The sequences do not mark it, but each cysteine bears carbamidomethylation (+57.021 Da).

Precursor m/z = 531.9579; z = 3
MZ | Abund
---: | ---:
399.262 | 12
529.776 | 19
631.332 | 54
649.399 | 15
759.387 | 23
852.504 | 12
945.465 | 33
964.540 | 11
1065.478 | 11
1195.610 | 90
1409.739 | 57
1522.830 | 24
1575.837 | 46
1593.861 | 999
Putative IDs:
* ALK(hib)HLWQGVHYR - 0.90
PTMs: hydroxyisobutyrylation on K3
Intensity explained: 94%
Cleavages seen: 7 of 11
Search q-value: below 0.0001
Protein match: NAD(P)H oxidoreductase RTN4IP1, mitochondrial (Rtn4ip1, Q924D0)
Location: 328-339
Taxon: Mus musculus
Order taken from the database: G8-R12
Marked peaks:
399.262,b3
529.776,y8++
631.332,y5
649.399,b5
759.387,y6
945.465,y7
1195.610,y9
1409.739,y10
1522.830,y11
1593.861,prec

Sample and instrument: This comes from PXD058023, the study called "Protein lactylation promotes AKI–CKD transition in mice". Organism: Mus musculus. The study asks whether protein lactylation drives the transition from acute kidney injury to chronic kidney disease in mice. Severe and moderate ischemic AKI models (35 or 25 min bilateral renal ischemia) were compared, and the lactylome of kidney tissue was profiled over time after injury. The sample: material: kidney. The proteins were cleaved with trypsin. Acquisition instrument: timsTOF Pro. Where isotope peaks gave a fragment's charge, it was converted to its singly charged m/z.